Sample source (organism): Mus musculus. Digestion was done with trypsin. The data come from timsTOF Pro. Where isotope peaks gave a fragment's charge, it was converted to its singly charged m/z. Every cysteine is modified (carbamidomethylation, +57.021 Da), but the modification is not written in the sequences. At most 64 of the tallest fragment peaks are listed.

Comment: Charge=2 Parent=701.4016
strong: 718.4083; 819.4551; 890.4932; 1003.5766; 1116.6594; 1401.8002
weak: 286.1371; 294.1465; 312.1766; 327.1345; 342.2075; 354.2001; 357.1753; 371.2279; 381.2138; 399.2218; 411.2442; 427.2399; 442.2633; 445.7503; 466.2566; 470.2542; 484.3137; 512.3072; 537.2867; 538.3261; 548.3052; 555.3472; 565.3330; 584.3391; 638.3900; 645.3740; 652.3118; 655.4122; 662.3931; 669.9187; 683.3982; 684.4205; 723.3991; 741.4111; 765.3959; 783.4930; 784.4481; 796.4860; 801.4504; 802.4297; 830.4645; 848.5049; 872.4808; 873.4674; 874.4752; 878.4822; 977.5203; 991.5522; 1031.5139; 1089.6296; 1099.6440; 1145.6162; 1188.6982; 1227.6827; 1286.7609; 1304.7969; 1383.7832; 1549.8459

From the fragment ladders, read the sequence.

Neutral mass 1400.789 Da (precursor m/z 701.4016, 2+).

y ladder, starting at 19.018 for water plus a proton, read from the C-terminus:
y2 312.1766: +293.1588 = a gap that may be H + R (this step gives no order)
y3 411.2442: +99.0676 = V
y4 548.3052: +137.0610 = H
y6 718.4083: +170.1031 = a gap that may be A + V, or G + L/I (this step gives no order)
y7 819.4551: +101.0468 = T
y8 890.4932: +71.0381 = A
y9 1003.5766: +113.0834 = L/I
y10 1116.6594: +113.0828 = L/I
y12 1286.7609: +170.1015 = a gap that may be A + V, or G + L/I (this step gives no order)
From the last y ion to the intact peptide (MH+): 115.04 = D

Start at 1.007 (a proton) and follow the b series from the N-terminus:
b ion 286.1371: +285.1298 = a gap that may be E + R, or V + W (this step gives no order)
b ion 399.2218: +113.0847 = L/I
b ion 512.3072: +113.0854 = L/I
b ion 741.4111: +229.1039 = a gap that may be Q + T (this step gives no order)
b ion 991.5522: +250.1411 = a gap that may be H + L/I (this step gives no order)
b ion 1227.6827: +236.1305 = a gap that may be H + V (this step gives no order)
What remains between the final b ion and the whole peptide (MH+, less water)? 156.10 = R

b 741.4111 plus y 718.4083 differs from the neutral mass plus two protons by 57.02 = G
b 741.4111 plus y 548.3052 differs from the neutral mass plus two protons by 113.09 = L/I
b 1227.6827 plus y 312.1766 differs from the neutral mass plus two protons by 137.06 = H

Combined: D[170.1015 Da]LLATGLHVHR. These steps give only the mass of each gap. L is written for L/I.

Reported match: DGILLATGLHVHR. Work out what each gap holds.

170.1015 = GI (calculated 170.106)
Whole peptide: calculated 1400.789 Da, measured 1400.789.

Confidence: 99%
Fragment ions: b3 286.14, y2 312.18, a4 371.23, b4-H2O 381.21, b4 399.22, y3 411.24, y8++ 445.75, a5 484.31, b5 512.31, y4 548.31, b6-H2O 565.33, y6 718.41, b8-H2O 723.40, b8 741.41, y7-H2O 801.45, y7-NH3 802.43, y7 819.46, y8-H2O 872.48, y8-NH3 873.47, y8 890.49, b10 991.55, y9 1003.58, y10 1116.66, b12 1227.68, y12 1286.76